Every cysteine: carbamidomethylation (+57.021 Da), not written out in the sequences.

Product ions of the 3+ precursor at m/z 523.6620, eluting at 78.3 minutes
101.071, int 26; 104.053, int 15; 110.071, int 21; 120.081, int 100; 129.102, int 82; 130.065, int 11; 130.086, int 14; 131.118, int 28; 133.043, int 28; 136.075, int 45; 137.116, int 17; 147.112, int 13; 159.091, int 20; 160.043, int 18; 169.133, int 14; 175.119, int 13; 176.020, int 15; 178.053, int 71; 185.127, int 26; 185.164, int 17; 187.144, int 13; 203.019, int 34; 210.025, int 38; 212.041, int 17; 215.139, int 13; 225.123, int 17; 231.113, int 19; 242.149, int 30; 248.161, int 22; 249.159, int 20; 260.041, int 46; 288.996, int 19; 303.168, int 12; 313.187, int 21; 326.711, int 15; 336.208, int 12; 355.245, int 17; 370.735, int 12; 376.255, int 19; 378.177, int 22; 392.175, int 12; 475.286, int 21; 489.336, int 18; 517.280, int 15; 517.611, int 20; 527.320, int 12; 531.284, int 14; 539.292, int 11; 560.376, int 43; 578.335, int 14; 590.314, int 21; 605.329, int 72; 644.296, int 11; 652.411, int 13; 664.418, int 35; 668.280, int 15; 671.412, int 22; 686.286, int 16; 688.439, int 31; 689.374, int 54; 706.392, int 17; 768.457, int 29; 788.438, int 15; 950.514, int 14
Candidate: LQKVLDALQAIKTK (confidence 99%)
Molecular formula: C71H129N19O20; Monoisotopic mass: 1567.9661 Da; Error: -1.2 ppm; Matched intensity: 29%; Neutral mass: 1567.964 Da
Explained peaks: 101.071 is imm. Q | 129.102 is y1-H2O | 130.086 is y1-NH3 | 147.112 is y1 | 225.123 is b2-NH3 | 242.149 is b2 | 248.161 is y2 | 313.187 is int ALQ | 336.208 is y6-NH3 2+ | 376.255 is y3 | 489.336 is y4 | 560.376 is y5 | 652.411 is b12-H2O 2+ | 664.418 is y12 2+ | 671.412 is y6-NH3 | 688.439 is y6 | 768.457 is b7

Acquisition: Sample organism: Homo sapiens. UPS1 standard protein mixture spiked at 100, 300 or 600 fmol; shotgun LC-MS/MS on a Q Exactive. Experimental condition: material: UPS1 protein standard spike-in; dose: 300 fmol UPS1; method: Q Exactive shotgun LC-MS/MS. The peptides result from digestion with trypsin. MS/MS fragmentation: HCD.